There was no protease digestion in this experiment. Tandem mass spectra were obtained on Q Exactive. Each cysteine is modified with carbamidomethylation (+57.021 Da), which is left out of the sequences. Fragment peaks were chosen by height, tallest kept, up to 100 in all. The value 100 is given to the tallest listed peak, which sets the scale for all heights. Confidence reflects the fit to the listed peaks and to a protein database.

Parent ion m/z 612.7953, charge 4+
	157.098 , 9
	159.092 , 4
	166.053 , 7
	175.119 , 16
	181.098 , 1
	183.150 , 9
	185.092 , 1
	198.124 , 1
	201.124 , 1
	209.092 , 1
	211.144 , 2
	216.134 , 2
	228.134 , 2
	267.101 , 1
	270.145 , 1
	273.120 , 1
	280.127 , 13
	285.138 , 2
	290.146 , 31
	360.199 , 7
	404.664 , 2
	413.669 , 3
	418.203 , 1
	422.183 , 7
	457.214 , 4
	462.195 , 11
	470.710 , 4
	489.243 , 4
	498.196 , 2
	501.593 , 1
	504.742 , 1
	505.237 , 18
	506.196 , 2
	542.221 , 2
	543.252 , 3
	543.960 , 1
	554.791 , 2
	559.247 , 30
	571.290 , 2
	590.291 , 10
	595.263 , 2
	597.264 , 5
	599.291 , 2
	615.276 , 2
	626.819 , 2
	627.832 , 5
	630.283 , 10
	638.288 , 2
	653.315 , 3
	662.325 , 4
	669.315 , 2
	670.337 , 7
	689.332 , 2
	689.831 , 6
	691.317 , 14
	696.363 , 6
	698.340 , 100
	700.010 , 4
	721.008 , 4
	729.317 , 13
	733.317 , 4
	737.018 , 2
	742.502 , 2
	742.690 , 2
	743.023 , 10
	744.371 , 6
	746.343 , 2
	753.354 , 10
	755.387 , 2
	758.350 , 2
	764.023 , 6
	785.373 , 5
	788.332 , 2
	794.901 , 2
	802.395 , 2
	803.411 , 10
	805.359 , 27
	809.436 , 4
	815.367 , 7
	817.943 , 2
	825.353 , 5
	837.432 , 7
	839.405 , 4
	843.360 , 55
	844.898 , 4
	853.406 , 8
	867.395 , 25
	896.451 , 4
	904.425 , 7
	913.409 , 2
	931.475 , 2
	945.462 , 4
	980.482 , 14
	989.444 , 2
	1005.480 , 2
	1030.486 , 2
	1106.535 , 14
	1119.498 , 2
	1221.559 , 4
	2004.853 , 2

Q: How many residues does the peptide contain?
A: 23 residues in total.

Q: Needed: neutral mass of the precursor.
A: From (m/z − 1.00728) × 4 we get 2447.152 Da.

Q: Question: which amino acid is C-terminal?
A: R, arginine.

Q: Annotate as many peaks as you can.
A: y1 at 175.119; y2 at 290.146; y4 at 462.195; y5 at 559.247; y5++ at 280.127; y6 at 630.283; y14++ at 698.340; y16++ at 803.411; b5 at 615.276; b6 at 729.317; b7 at 843.360; b7++ at 422.183; b8++ at 470.710; b16++ at 853.406; b18++ at 945.462; y2-NH3 at 273.120; y5-NH3 at 542.221; y14-H2O++ at 689.332; y14-NH3++ at 689.831; y16-NH3++ at 794.901; b4-H2O at 498.196; b5-H2O at 597.264; b7-H2O at 825.353; b7-NH3++ at 413.669; b16-NH3++ at 844.898; a7 at 815.367; int. PL-CO at 183.150; int. PL at 211.144

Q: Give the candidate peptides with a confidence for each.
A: EDRDVNNPLPNRGGNGLAPGDDR
Estimated probability: 99%

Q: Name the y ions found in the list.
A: y1, y2, y4, y5, y6, y14 and y16.

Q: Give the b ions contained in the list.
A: b5, b6, b7, b8, b16 and b18.

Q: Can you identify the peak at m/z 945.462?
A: At m/z 945.462 the ion is b18++, which denotes the first 18 residues (EDRDVNNPLPNRGGNGLA), charge 2+.